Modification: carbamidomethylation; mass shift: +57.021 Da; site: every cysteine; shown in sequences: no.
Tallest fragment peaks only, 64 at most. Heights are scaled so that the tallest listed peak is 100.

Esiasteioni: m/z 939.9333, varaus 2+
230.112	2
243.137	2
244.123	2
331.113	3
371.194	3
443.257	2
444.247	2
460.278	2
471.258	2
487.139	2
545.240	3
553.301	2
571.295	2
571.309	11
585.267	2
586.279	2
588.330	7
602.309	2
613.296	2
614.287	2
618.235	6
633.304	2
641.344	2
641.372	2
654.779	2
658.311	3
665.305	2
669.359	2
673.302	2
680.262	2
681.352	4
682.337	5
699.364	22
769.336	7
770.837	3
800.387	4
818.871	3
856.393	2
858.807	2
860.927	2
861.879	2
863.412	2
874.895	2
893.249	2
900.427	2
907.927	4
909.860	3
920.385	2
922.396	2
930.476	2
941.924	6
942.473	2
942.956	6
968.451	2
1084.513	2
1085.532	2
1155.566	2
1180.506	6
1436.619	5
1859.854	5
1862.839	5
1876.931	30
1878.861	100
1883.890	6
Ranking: {"IEVTQQPYTM[Oxidation]YM[Oxidation]SQK": "90%"}
Mods: oxidation on M10 and oxidation on M12; Chemical formula: C81H127N19O28S2; Error: -1.0 ppm; Protein: Trypsin-like protein serine protease typically periplasmic contain C-terminal PDZ domain-like protein (Amuc_0670, B2UPX2); Location: 492-506; Protein's organism: Akkermansia muciniphila; Precursor neutral mass: 1877.852 Da; Residues the ladder does not order: I1-E2, P7-Y8, T9-K15
Ions assigned:
920.385 y7
1180.506 y9
654.779 y10++
1436.619 y11
769.336 y12++
818.871 y13++
243.137 b2
443.257 b4
571.309 b5
699.364 b6
553.301 b5-H2O
681.352 b6-H2O
682.337 b6-NH3
1878.861 prec

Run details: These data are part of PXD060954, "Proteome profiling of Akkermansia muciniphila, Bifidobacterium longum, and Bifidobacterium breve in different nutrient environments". The sample was taken from Akkermansia muciniphila ATCC BAA-835. Sample details: strain: ATCC BAA-835; treatment: monoculture; medium: BHI base medium; material: cell pellet; time: 24 h. Cleaved with trypsin. Instrument = timsTOF Pro.